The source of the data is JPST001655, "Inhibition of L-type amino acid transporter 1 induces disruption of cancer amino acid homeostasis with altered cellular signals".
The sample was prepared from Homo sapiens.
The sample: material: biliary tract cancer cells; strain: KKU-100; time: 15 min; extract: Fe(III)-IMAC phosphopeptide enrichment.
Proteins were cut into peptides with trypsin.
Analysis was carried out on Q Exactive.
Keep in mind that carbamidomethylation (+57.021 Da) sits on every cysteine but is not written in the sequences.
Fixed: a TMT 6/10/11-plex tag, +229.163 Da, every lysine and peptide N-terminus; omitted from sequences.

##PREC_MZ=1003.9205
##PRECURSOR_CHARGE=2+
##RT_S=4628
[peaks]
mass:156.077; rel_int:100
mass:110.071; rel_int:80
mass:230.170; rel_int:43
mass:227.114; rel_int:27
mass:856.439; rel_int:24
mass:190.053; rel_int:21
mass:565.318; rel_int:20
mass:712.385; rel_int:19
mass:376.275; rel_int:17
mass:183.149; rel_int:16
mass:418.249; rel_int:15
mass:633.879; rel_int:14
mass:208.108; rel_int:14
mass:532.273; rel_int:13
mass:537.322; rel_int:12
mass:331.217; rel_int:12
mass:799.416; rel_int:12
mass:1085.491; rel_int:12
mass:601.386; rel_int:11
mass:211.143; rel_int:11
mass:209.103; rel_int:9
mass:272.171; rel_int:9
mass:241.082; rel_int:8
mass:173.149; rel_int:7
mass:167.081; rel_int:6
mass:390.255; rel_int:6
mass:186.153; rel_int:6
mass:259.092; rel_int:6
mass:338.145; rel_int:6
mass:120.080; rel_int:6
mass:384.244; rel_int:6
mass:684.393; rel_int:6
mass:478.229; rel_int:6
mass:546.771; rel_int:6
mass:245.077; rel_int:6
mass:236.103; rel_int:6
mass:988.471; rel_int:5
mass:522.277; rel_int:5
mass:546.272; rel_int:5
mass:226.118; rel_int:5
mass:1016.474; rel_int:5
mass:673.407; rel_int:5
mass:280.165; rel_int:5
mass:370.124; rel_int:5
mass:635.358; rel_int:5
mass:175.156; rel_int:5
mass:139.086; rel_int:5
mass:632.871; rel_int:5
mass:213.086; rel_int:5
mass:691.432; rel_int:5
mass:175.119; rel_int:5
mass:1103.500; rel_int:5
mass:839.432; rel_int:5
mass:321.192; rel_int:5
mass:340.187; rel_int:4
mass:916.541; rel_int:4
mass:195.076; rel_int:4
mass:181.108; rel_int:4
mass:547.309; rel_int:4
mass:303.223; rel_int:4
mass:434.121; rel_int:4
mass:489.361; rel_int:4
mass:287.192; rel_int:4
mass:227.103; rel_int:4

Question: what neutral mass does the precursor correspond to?
The expression (m/z − 1.00728) × 2 evaluates to 2005.826 Da.

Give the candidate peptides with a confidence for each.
{"TSFFSGCS[+79.9663]PIEEEAH": "high, 99%"}

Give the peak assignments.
[(156.08, "y1+"), (227.11, "y2+"), (331.22, "b1+"), (418.25, "b2+"), (565.32, "b3+"), (712.39, "b4+"), (799.42, "b5+"), (856.44, "b6+"), (1016.47, "b7+"), (209.10, "y2-H2O+"), (338.15, "y3-H2O+"), (547.31, "b3-H2O+"), (1085.49, "b8-H3PO4+"), (303.22, "a1+"), (390.26, "a2+"), (537.32, "a3+"), (684.39, "a4+"), (988.47, "a7+"), (183.15, "internal-PI-CO"), (211.14, "internal-PI"), (241.08, "internal-EE-H2O"), (259.09, "internal-EE"), (340.19, "internal-PIE"), (110.07, "Imm-H"), (120.08, "Imm-F"), (230.17, "whole tag")]

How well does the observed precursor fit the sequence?
theoretical_mz=1003.9239; error=-3.3 ppm.